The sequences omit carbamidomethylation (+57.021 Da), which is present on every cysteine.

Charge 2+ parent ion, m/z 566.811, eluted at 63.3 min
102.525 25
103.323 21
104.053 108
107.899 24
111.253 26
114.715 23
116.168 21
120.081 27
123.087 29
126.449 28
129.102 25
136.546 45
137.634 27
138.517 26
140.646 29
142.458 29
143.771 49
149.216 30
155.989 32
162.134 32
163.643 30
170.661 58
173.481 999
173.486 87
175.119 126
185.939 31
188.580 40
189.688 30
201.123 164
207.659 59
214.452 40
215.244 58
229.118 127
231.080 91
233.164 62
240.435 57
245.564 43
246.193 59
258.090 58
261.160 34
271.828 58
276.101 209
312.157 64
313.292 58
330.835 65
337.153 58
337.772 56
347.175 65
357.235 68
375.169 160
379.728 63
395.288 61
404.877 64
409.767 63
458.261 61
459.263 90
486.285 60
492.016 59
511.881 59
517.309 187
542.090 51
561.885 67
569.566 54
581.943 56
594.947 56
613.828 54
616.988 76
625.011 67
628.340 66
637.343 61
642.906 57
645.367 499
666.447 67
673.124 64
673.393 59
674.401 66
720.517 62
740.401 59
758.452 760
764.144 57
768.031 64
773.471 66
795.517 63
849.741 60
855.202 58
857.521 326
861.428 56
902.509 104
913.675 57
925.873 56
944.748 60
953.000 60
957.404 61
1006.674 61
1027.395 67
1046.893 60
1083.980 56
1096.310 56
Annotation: 175.119 y(1) +R, 517.309 y(4) +TLQ, 645.367 y(5) +Q, 758.452 y(6) +I, 379.728 y(6)²⁺, 857.521 y(7) +V, 276.101 b(3) +SGM, 375.169 b(4) +V, 628.340 y(5)-NH3, 258.090 b(3)-H2O, 347.175 a(4), 104.053 immonium M
Peptide candidates: {"SGMVIQTLQR": "99%"}
Elemental formula: C47H85N15O15S
Calculated monoisotopic mass: 1131.6070 Da
Share of listed intensity explained: 32%
Backbone bonds with an ion: 5 of 9
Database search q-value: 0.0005
Organism: Chlamydomonas reinhardtii

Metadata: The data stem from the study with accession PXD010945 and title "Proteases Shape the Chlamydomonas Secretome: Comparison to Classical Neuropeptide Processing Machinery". The sample analysed here came from Chlamydomonas reinhardtii. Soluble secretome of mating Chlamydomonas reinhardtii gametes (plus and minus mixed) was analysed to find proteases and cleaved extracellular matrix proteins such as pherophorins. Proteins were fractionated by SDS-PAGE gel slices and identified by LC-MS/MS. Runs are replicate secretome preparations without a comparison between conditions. Conditions of this sample: material: soluble secretome of mating gametes; extract: SDS-PAGE gel slice, tryptic digest. Peptides were produced with trypsin as the protease. Acquired on Orbitrap Fusion with HCD.